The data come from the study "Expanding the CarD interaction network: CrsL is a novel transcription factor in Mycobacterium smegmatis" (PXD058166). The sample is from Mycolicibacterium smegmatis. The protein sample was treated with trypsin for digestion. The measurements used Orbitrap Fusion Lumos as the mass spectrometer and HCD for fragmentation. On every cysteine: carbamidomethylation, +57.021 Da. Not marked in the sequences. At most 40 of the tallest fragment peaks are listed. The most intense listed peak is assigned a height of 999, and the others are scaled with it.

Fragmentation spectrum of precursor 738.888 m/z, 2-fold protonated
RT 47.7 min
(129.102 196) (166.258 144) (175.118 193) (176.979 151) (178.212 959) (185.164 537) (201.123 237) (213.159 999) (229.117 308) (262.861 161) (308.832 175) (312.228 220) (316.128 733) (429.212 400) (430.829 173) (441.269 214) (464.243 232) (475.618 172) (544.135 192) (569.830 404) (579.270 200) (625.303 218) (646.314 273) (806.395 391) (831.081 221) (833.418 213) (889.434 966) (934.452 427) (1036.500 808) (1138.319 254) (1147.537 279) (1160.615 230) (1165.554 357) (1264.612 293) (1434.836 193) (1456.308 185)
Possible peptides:
1) IVVEFGSVDDLQR (99%)
Chemical formula: C65H105N17O22; Bond coverage: 6 of 12; Protein match: Chromosome-partitioning protein parB (parB, I7GC04); Order taken from the database: I1-V2, G6-V8, D9-Q12
Ions assigned:
(129.102 196)(unknown) (166.258 144)(unknown) (175.118 193)(y1) (176.979 151)(unknown) (178.212 959)(unknown) (185.164 537)(a2) (201.123 237)(VE-CO internal) (213.159 999)(b2) (229.117 308)(VE internal) (262.861 161)(unknown) (308.832 175)(unknown) (312.228 220)(b3) (316.128 733)(unknown) (429.212 400)(unknown) (430.829 173)(unknown) (441.269 214)(b4) (464.243 232)(unknown) (475.618 172)(unknown) (544.135 192)(unknown) (569.830 404)(unknown) (579.270 200)(unknown) (625.303 218)(unknown) (646.314 273)(y5) (806.395 391)(unknown) (831.081 221)(unknown) (833.418 213)(unknown) (889.434 966)(y8) (934.452 427)(unknown) (1036.500 808)(y9) (1138.319 254)(unknown) (1147.537 279)(y10-H2O) (1160.615 230)(unknown) (1165.554 357)(y10) (1264.612 293)(y11) (1434.836 193)(unknown) (1456.308 185)(unknown)
Likely interfering peptide: WELLQQVDTSTR (2+), giving 316.128 is b2 | 429.212 is b3 | 464.243 is y4 | 579.270 is y5 | 806.395 is y7 | 934.452 is y8 | 1160.615 is y10